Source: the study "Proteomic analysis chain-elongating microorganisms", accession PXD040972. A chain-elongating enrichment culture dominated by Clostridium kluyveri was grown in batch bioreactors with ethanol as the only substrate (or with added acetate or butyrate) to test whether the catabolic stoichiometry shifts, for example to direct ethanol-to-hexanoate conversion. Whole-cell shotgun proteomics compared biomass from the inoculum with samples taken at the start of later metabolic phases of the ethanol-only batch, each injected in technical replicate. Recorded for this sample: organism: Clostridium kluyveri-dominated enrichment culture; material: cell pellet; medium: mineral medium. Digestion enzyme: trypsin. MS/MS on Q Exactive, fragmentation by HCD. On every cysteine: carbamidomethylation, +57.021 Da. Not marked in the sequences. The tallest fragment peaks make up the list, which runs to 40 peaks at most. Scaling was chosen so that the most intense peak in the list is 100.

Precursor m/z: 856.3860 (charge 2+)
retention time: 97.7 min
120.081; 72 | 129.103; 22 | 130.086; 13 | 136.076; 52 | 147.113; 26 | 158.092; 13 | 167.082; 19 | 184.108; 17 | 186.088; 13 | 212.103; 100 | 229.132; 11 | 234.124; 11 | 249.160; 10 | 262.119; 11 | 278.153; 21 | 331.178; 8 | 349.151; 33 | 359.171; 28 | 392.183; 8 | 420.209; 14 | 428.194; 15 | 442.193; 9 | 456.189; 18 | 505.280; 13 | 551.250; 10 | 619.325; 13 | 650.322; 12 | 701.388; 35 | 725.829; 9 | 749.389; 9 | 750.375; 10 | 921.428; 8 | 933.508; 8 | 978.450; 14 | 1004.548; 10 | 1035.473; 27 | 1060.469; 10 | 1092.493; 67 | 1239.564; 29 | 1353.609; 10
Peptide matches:
- GGFPNFGGGGNMNNLMK (99%)
Modified residues: none; Formula: C73H110N22O22S2; Error: -1.9 ppm; Bonds covered: 11 of 16; Order taken from the database: G1-F3, G10-M12, N14-L15
Ion assignments: 147.113 = y1, 278.153 = y2, 505.280 = y4, 619.325 = y5, 921.428 = y8, 978.450 = y9, 1035.473 = y10, 1092.493 = y11, 1239.564 = y12, 1353.609 = y13, 725.829 = y14^2, 262.119 = b3, 359.171 = b4, 129.103 = y1-18, 130.086 = y1-17, 456.189 = b5-17, 234.124 = a3, 331.178 = a4, 184.108 = internal PN-28, 212.103 = internal PN, 120.081 = immonium F